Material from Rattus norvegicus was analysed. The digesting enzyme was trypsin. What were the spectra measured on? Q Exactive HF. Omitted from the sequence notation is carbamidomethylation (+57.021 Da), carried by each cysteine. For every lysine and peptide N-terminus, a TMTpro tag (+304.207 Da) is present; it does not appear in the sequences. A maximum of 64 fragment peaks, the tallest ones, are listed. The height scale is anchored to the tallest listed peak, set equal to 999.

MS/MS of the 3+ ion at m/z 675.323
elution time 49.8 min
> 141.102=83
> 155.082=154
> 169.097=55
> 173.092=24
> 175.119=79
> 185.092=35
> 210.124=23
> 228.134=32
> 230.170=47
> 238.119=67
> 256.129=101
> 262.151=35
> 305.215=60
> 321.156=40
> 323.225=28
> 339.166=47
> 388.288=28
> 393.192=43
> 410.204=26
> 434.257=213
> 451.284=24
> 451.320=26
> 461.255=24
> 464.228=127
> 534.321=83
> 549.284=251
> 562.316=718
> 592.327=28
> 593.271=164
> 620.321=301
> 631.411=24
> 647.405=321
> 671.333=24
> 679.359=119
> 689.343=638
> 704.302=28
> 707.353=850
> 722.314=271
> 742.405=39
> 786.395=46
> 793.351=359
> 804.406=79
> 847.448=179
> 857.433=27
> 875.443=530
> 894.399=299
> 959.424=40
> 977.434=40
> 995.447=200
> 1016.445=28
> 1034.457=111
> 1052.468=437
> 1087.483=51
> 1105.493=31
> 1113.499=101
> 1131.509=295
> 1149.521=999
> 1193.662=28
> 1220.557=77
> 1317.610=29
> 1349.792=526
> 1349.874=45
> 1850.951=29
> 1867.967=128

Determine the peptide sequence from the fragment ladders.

Precursor m/z 675.323 at 3+ works out to 2022.947 Da neutral mass.

For the y series, read from the C-terminus and start from water plus a proton (19.018):
y1 175.119: +156.101 = R
y2 262.151: +87.032 = S
y3 393.192: +131.041 = M
y4 464.228: +71.036 = A
y5 593.271: +129.043 = E
y6 722.314: +129.043 = E
y7 793.351: +71.037 = A
y8 894.399: +101.048 = T
y9 995.447: +101.048 = T
y10 1052.468: +57.021 = G
y11 1149.521: +97.053 = P
y12 1220.557: +71.036 = A
y13 1317.610: +97.053 = P
From the last y ion up to MH+: 706.34 = residues left unassigned

Start at 1.007 (a proton) and follow the b series from the N-terminus:
b1 434.257: +433.250 = E with the terminal +304.21
b2 549.284: +115.027 = D
b3 620.321: +71.037 = A
b4 707.353: +87.032 = S
b5 804.406: +97.053 = P
b6 875.443: +71.037 = A

The peptide EDASPAPGTTAEEAMSR is the match, with a theoretical mass of 2022.949 Da.

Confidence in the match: confident
Peak labels: PA-CO internal = 141.102, PG internal = 155.082, PA internal = 169.097, TA internal = 173.092, y1 = 175.119, SP internal = 185.092, ASP-H2O internal = 238.119, ASP internal = 256.129, y2 = 262.151, cleaved tag = 305.215, y3 = 393.192, b1 = 434.257, y4 = 464.228, b2 = 549.284, a3 = 592.327, y5 = 593.271, b3 = 620.321, a4 = 679.359, b4-H2O = 689.343, y6-H2O = 704.302, b4 = 707.353, y6 = 722.314, b5-H2O = 786.395, y7 = 793.351, b5 = 804.406, a6 = 847.448, b6-H2O = 857.433, b6 = 875.443, y8 = 894.399, y9-H2O = 977.434, y9 = 995.447, y10-H2O = 1034.457, y10 = 1052.468, y11-H2O = 1131.509, y11 = 1149.521, y12 = 1220.557, y13 = 1317.610